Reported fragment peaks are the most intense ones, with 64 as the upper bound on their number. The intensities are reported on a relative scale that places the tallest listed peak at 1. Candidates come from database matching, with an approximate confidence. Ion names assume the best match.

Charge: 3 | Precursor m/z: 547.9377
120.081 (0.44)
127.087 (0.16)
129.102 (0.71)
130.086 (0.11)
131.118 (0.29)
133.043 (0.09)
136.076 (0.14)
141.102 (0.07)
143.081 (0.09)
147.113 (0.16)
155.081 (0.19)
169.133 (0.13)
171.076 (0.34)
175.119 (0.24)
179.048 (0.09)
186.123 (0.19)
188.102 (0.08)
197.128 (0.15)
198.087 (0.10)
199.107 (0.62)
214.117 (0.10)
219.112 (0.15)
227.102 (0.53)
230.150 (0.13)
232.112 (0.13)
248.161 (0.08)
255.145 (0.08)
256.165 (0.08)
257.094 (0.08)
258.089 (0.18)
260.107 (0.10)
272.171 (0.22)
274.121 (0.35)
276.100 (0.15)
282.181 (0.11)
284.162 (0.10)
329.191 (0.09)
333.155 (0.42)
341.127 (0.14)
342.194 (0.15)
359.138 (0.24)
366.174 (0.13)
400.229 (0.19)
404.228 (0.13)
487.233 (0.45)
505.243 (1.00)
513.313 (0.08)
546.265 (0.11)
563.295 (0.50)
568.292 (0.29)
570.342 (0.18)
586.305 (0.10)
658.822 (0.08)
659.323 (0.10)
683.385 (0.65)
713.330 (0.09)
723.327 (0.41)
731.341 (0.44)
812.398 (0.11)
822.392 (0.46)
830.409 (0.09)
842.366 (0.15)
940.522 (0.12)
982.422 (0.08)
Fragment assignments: y1-H2O 129.102, y1-NH3 130.086, y1 147.113, a2 169.133, b2 197.128, y2-H2O 230.150, y2 248.161, int(PGC) 258.089, int(PGCT) 359.138, y7^2 366.174, y5-H2O 487.233, y5 505.243, int(PGCTKV) 586.305, y13^2 658.822, y13^2 M+1 659.323, y7-H2O 713.330, y7 731.341, b8 812.398, y8 830.409
Suggested sequence: VPEPGCTKVPEPGCTK (prob. 90%)
Modifications: none
Monoisotopic mass: 1640.7902 Da
Share of listed intensity explained: 32%
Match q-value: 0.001
Source protein: Small proline-rich protein 3 (SPRR3, Q9UBC9)
Observed mass: 1640.791 Da
Order not shown by the fragments: V1-P2, P4-K8, P10-E11, P12-C14

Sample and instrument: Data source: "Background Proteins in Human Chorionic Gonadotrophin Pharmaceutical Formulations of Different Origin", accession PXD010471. Origin (species): Homo sapiens. Cleavage enzyme: trypsin. Fragment spectra were generated by HCD and measured on Q Exactive.